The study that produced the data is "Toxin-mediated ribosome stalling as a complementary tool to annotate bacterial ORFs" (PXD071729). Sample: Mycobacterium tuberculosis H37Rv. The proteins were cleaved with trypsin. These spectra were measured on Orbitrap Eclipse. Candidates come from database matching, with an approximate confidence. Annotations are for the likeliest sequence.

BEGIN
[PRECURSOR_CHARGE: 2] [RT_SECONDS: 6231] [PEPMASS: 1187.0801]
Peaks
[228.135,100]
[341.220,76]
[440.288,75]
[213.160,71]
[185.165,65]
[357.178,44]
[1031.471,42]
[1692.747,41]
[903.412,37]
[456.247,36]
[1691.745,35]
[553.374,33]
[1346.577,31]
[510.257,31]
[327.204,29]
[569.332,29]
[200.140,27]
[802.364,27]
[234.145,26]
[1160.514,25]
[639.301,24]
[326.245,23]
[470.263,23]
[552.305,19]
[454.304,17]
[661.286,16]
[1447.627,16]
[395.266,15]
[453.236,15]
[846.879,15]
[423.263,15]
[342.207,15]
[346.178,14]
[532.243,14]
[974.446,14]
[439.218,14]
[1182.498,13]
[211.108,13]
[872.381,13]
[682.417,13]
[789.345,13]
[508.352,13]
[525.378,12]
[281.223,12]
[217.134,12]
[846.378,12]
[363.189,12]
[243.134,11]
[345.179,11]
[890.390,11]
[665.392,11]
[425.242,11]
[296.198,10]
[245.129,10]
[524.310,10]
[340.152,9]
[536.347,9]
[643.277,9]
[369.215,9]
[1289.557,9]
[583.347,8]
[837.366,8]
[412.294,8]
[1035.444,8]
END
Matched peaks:
234.15: y2+ +SK
363.19: y3+ +E
510.26: y4+ +F
639.30: y5+ +E
802.36: y6+ +Y
903.41: y7+ +T
974.45: y8+ +A
1031.47: y9+ +G
1160.51: y10+ +E
1289.56: y11+ +E
1346.58: y12+ +G
1447.63: y13+ +T
1691.75: y15+ +PF
846.38: y15++
213.16: b2+ +VI
326.25: b3+ +I
440.29: b4+ +N
553.37: b5+ +L
682.42: b6+ +E
345.18: y3-H2O+
789.35: y14-NH3++
837.37: y15-H2O++
423.26: b4-NH3+
536.35: b5-NH3+
665.39: b6-NH3+
185.17: a2+
412.29: a4+
525.38: a5+
200.14: IN-CO internal
217.13: PF-CO internal
228.14: IN internal
243.13: LE internal
245.13: PF internal
341.22: IIN internal
346.18: PFT internal
357.18: NLE internal
454.30: IINL internal
470.26: INLE internal
532.24: PFTGE internal
661.29: PFTGEE internal
846.88: y15++ isotope
1692.75: y15+ isotope
Proposed peptide: VIINLEPFTGEEGATYEFESK
Est. probability: 0.99
Molecular formula: C108H161N23O37
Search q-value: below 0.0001
From protein: Elongation factor G (fusA, P9WNM7)
Taxon: Mycobacterium tuberculosis